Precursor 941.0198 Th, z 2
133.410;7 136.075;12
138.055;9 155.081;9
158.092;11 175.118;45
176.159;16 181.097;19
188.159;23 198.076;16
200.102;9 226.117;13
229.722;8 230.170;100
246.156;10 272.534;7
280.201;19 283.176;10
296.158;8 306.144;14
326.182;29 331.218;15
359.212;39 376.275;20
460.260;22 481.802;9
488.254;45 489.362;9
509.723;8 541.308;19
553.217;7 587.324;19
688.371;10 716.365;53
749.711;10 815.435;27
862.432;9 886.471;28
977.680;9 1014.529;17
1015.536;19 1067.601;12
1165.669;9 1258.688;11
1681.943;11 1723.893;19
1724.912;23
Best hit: [+229.1629]-EEVEVAQVQVPTPAR 99%
Modified residues: a TMT 6/10/11-plex tag on the N-terminus
Molecular formula: C79[13C]4H138N21[15N]O27
Calculated mass: 1880.0206 Da
Error: +2.3 ppm
Intensity explained: 61%
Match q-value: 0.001
Ions assigned:
* 158.09 = y1-NH3
* 175.12 = y1
* 200.10 = int AQ
* 230.17 = cleaved tag
* 246.16 = y2
* 296.16 = int PTP
* 326.18 = y3-NH3
* 331.22 = a1
* 359.21 = b1
* 460.26 = a2
* 488.25 = b2
* 541.31 = y5
* 587.32 = b3
* 688.37 = a4
* 716.37 = b4
* 815.44 = b5
* 886.47 = b6
* 1014.53 = b7
* 1015.54 = b7 isotope
* 1165.67 = y11

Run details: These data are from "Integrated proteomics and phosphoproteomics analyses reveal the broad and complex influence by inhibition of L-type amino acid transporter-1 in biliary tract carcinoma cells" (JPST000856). The biological material was derived from Homo sapiens. Recorded for this sample: strain: KKU-213; material: biliary tract cancer cells; extract: whole proteome. Digestion was done with trypsin. Spectra from Q Exactive.